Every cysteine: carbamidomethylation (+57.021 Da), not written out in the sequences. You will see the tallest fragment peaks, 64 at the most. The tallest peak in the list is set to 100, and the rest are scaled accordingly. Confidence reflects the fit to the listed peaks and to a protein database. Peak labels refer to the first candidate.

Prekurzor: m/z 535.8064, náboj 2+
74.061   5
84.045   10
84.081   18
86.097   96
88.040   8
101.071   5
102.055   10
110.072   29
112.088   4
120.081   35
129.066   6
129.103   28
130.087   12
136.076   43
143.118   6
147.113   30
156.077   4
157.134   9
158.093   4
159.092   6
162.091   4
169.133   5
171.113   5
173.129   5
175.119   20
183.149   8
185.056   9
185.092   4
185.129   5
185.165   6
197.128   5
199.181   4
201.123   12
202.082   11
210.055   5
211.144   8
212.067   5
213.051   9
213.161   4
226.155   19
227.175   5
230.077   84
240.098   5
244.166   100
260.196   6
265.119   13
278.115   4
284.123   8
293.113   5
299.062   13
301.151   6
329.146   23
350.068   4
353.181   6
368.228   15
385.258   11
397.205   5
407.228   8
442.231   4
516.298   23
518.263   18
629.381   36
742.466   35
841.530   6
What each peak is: 86.10 = L/I immonium; 88.04 = a1; 112.09 = R-NH3 immonium; 158.09 = y1-NH3; 175.12 = y1; 183.15 = internal PI-CO; 185.17 = internal VL-CO; 199.18 = internal LI-CO; 202.08 = a2; 211.14 = internal PI; 212.07 = b2-H2O; 213.05 = b2-NH3; 213.16 = internal VL; 227.18 = internal LI; 230.08 = b2; 301.15 = a3; 329.15 = b3; 368.23 = y3-NH3; 385.26 = y3; 442.23 = b4; 516.30 = y4; 629.38 = y5; 742.47 = y6; 841.53 = y7
Best hit: DNVLIMPIR [99%]
Mods: none
Molecular formula: C47H83N13O13S
Intensity explained: 45%
Backbone bonds with an ion: 6 of 8
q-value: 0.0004
From protein: CABIT domain-containing protein (lin-24, Q17410)
Protein positions: 197-205
Organism: Caenorhabditis elegans

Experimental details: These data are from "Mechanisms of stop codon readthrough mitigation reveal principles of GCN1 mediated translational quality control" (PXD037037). Species in the dataset: Caenorhabditis elegans and Homo sapiens. Digest: trypsin. For these measurements the instrument was Q Exactive HF and fragmentation was done by HCD.